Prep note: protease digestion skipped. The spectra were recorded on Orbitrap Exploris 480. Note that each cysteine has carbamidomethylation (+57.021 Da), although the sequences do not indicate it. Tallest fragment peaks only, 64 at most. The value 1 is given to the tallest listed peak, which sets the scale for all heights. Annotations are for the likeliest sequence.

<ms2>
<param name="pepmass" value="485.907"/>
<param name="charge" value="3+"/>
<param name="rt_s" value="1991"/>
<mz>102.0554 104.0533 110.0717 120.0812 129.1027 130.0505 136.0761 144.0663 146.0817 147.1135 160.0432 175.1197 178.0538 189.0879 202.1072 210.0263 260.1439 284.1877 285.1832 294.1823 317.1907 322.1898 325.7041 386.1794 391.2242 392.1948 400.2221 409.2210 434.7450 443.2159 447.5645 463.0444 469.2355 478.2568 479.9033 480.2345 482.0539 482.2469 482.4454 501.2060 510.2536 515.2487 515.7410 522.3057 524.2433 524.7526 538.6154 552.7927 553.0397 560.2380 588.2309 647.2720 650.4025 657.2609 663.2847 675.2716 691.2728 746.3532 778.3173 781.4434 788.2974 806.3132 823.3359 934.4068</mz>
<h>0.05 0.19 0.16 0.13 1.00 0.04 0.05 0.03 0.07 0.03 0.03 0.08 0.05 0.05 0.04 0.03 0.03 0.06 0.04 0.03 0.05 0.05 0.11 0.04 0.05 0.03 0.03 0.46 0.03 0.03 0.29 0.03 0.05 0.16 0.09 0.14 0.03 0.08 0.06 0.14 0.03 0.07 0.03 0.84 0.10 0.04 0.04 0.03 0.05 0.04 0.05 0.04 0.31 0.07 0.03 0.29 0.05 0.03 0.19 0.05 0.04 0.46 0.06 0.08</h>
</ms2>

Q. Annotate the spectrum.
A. 104.0533: imm M | 120.0812: imm F | 175.1197: y1 | 260.1439: internal MK | 317.1907: y5-17^2 | 322.1898: y2 | 325.7041: y5^2 | 386.1794: b3 | 391.2242: y6^2 | 392.1948: y3-17 | 409.2210: y3 | 434.7450: y7^2 | 447.5645: y11^3 | 478.2568: y8^2 | 479.9033: precursor-18^3 | 480.2345: precursor-17^3 | 501.2060: b4 | 515.2487: b9-18^2 | 515.7410: b9-17^2 | 522.3057: y4 | 647.2720: a6 | 650.4025: y5 | 657.2609: b6-18 | 675.2716: b6 | 778.3173: a7 | 781.4434: y6 | 788.2974: b7-18 | 806.3132: b7 | 934.4068: b8

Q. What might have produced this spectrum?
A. DNRDSSMKLSFR
Chance of being right: 0.99
Close rivals: n/a